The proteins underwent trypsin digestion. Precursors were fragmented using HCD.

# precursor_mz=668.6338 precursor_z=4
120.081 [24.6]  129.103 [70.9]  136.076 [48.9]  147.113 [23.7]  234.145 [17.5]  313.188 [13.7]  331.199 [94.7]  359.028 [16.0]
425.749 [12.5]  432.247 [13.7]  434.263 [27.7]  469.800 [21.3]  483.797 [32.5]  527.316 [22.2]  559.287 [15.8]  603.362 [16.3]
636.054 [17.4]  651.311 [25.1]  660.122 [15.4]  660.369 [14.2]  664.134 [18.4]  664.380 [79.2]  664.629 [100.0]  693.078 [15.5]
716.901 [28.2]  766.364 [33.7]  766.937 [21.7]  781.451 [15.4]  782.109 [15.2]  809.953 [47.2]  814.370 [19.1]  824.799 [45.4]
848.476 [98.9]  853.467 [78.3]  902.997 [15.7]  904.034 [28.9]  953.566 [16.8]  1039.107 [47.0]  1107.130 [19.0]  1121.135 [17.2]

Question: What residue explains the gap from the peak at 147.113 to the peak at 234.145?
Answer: Subtraction gives 87.032, which matches the residue mass of serine (S) (87.032).

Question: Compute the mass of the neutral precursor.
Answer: Using (m/z − 1.00728) × 4, the mass is 2670.506 Da.

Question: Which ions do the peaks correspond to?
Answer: 129.103 is y1-H2O; 136.076 is imm Y; 147.113 is y1; 234.145 is y2; 313.188 is y3-H2O; 331.199 is y3; 425.749 is b8-NH3 2+; 432.247 is y4; 434.263 is b8 2+; 483.797 is b9 2+; 527.316 is b10 2+; 636.054 is b19 3+; 664.134 is parent-H2O 4+; 664.380 is parent-NH3 4+; 664.629 is parent-NH3 4+ isotope; 693.078 is b22 3+; 716.901 is y15 2+; 782.109 is y24 3+; 809.953 is y17 2+; 824.799 is y25 3+; 848.476 is y26 3+; 853.467 is y18 2+; 902.997 is y19 2+; 904.034 is b18 2+; 953.566 is b19 2+; 1039.107 is b22 2+

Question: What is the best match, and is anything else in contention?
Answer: KAQGRVINVSSVGGRLAIVGGGYTPSK (99%)

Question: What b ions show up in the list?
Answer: b8, b9, b10, b18, b19 and b22.

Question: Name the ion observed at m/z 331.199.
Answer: Ion y3 is the peak at m/z 331.199: the last 3 residues (PSK), charge 1+.

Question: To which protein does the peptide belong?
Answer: Dehydrogenase/reductase SDR family member 9 (DHRS9, Q9BPW9), residues 154 to 180.